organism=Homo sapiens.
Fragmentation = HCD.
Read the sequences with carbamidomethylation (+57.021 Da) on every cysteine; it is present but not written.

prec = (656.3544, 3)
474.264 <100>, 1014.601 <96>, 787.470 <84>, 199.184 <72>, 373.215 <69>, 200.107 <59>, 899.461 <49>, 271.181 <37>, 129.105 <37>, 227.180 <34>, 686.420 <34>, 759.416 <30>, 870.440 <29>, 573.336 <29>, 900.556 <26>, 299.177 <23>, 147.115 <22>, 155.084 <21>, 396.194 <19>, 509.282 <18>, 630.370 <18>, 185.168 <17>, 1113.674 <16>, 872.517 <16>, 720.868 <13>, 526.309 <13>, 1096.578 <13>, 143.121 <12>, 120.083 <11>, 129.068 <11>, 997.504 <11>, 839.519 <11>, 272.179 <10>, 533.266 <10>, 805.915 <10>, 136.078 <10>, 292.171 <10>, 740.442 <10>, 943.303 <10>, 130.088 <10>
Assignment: FGMYRGAAVNLTLVTPEK 90%
Chemical formula: C89H143N23O25S
Calculated mass: 1966.0346 Da
Mass error: +3.4 ppm
Bond coverage: 9 of 17
Measured neutral mass: 1966.041 Da
Order not fixed by the main ion series: F1-A8, P16-E17
Annotation:
| m/z | ion |
|---|---|
| 120.083 | imm. F |
| 129.068 | int(GA) |
| 129.105 | y1-H2O |
| 130.088 | y1-NH3 |
| 136.078 | imm. Y |
| 147.115 | y1 |
| 200.107 | int(GAA) |
| 299.177 | int(GAAV) |
| 373.215 | y3 |
| 474.264 | y4 |
| 573.336 | y5 |
| 686.420 | y6 |
| 787.470 | y7 |
| 900.556 | y8 |
| 1014.601 | y9 |
| 1113.674 | y10 |